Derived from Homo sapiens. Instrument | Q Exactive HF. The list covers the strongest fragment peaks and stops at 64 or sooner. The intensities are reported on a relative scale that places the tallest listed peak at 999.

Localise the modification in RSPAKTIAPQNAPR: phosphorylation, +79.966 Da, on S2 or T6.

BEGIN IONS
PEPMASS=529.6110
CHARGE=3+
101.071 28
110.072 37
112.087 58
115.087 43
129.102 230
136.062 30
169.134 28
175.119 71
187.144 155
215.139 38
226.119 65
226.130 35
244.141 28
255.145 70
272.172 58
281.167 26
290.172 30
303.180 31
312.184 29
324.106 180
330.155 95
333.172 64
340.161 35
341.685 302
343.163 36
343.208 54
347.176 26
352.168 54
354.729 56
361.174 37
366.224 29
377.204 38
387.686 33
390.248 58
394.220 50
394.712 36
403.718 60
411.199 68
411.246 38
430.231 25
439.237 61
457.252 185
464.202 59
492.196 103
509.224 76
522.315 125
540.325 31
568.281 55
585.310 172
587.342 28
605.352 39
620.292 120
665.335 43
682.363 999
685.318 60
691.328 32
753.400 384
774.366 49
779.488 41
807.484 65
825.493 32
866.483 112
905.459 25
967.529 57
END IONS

The modification must be on S2, not on T6, to fit b2 at 324.106, b4 at 492.196 and b5 at 620.292. So it is S2: RS[Phospho]PAKTIAPQNAPR.

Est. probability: 0.99
Annotation: 175.119 y1; 272.172 y2; 343.208 y3; 457.252 y4; 585.310 y5; 682.363 y6; 341.685 y6^2; 753.400 y7; 377.204 y7^2; 866.483 y8; 967.529 y9; 324.106 b2; 492.196 b4; 620.292 b5; 361.174 b6^2; 905.459 b8; 255.145 y2-NH3; 439.237 y4-H2O; 568.281 y5-NH3; 665.335 y6-NH3; 333.172 y6-NH3^2; 226.130 b2-H3PO4; 394.220 b4-H3PO4; 522.315 b5-H3PO4; 312.184 b6-H3PO4^2; 352.168 b6-H2O^2; 807.484 b8-H3PO4; 464.202 a4; 187.144 internal TI-CO; 215.139 internal TI; 226.119 internal PQ; 340.161 internal PQN; 411.199 internal APQN; 101.071 imm Q; 112.087 imm R-NH3